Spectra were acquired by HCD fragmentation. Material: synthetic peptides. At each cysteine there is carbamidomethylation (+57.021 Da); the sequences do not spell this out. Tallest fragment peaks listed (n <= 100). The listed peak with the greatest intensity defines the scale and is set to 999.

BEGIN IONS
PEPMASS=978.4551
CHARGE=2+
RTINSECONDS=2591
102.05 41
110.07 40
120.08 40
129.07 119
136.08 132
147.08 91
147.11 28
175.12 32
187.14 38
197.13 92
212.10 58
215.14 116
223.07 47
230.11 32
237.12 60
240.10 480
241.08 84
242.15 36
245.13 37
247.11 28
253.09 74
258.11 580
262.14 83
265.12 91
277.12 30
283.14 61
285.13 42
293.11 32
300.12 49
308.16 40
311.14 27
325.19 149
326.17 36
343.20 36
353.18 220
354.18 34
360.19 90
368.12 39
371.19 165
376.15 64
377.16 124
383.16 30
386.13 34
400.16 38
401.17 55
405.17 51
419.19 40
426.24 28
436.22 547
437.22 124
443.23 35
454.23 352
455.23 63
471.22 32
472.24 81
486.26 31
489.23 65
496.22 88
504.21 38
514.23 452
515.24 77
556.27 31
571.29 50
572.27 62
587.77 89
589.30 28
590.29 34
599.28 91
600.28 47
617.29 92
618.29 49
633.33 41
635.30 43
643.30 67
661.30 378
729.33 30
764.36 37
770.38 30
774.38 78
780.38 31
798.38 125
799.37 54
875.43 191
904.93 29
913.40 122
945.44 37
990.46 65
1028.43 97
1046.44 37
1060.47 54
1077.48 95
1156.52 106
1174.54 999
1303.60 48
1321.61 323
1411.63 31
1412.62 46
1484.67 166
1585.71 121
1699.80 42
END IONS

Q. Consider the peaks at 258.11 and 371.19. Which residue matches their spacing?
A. Gap 113.08: leucine or isoleucine (L/I), residue mass 113.08.

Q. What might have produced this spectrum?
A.
* EQLTYFPSDTLFHDDK: very high

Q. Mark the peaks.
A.
1174.54 → y10
258.11 → b2
240.10 → b2-H2O
514.23 → y4
661.30 → y5
454.23 → b4-H2O
1321.61 → y11
353.18 → b3-H2O
875.43 → y7
1484.67 → y12
371.19 → b3
136.08 → imm(Y)
377.16 → y3
1585.71 → y13
215.14 → internal-LT
1156.52 → y10-H2O
1077.48 → y9
197.13 → internal-LT-H2O
617.29 → b5-H2O
265.12 → internal-TY
587.77 → y10(2+)
496.22 → y4-H2O
241.08 → b2-NH3
262.14 → y2
472.24 → b4
774.38 → y6
253.09 → internal-HD
990.46 → y8
283.14 → internal-YF-CO
237.12 → internal-TY-CO
401.17 → internal-PSDT
300.12 → internal-PSD
1303.60 → y11-H2O
635.30 → b5
285.13 → internal-FH
102.05 → a1
120.08 → imm(F)
110.07 → imm(H)
368.12 → internal-HDD
187.14 → internal-LT-CO
400.16 → internal-FHD
764.36 → b6-H2O
245.13 → internal-FP
343.20 → a3
242.15 → internal-QL
230.11 → a2
904.93 → y15-H2O(2+)
247.11 → internal-TY-H2O
147.11 → y1
311.14 → internal-YF